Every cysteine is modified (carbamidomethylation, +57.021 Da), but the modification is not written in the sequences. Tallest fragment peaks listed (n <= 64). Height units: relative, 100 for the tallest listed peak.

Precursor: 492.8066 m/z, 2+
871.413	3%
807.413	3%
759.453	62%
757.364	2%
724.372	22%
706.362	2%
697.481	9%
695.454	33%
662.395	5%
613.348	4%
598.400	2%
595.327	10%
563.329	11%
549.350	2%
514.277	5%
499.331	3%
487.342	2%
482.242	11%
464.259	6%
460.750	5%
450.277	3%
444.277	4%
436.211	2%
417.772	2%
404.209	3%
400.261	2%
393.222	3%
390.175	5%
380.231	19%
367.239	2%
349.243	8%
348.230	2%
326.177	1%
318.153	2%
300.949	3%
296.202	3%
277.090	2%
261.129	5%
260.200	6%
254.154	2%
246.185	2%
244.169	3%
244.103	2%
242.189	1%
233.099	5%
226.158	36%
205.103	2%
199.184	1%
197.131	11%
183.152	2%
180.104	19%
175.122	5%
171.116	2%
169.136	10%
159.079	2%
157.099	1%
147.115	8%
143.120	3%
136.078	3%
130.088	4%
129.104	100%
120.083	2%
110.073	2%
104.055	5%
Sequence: PKPVVAM(+15.99)VK [confident]
Species: Carnobacterium divergens; Neutral mass: 983.599 Da; Cleavage: one end was not made by the enzyme; Order taken from the database: none
Identified fragments:
871.413	3% [?]
807.413	3% [?]
759.453	62% [y7]
757.364	2% [?]
724.372	22% [?]
706.362	2% [?]
697.481	9% [?]
695.454	33% [y7-CH4SO]
662.395	5% [y6]
613.348	4% [int PVVAM(+15.99)V]
598.400	2% [y6-CH4SO]
595.327	10% [?]
563.329	11% [y5]
549.350	2% [?]
514.277	5% [int PVVAM(+15.99)]
499.331	3% [y5-CH4SO]
487.342	2% [?]
482.242	11% [?]
464.259	6% [y4]
460.750	5% [?]
450.277	3% [?]
444.277	4% [y8 2+]
436.211	2% [?]
417.772	2% [?]
404.209	3% [?]
400.261	2% [y4-CH4SO]
393.222	3% [y3]
390.175	5% [?]
380.231	19% [y7 2+]
367.239	2% [int PVVA]
349.243	8% [?]
348.230	2% [y7-CH4SO 2+]
326.177	1% [?]
318.153	2% [int VAM(+15.99)]
300.949	3% [?]
296.202	3% [int PVV]
277.090	2% [?]
261.129	5% [?]
260.200	6% [?]
254.154	2% [?]
246.185	2% [y2]
244.169	3% [?]
244.103	2% [?]
242.189	1% [?]
233.099	5% [?]
226.158	36% [b2]
205.103	2% [?]
199.184	1% [?]
197.131	11% [?]
183.152	2% [?]
180.104	19% [?]
175.122	5% [?]
171.116	2% [?]
169.136	10% [?]
159.079	2% [?]
157.099	1% [?]
147.115	8% [y1]
143.120	3% [?]
136.078	3% [?]
130.088	4% [y1-NH3]
129.104	100% [y1-H2O]
120.083	2% [?]
110.073	2% [?]
104.055	5% [imm(M)]

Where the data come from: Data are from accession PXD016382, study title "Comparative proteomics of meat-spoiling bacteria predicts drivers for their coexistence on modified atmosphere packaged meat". Enzymatic digestion was performed using trypsin. Fragmentation: HCD; instrument: Q Exactive HF-X.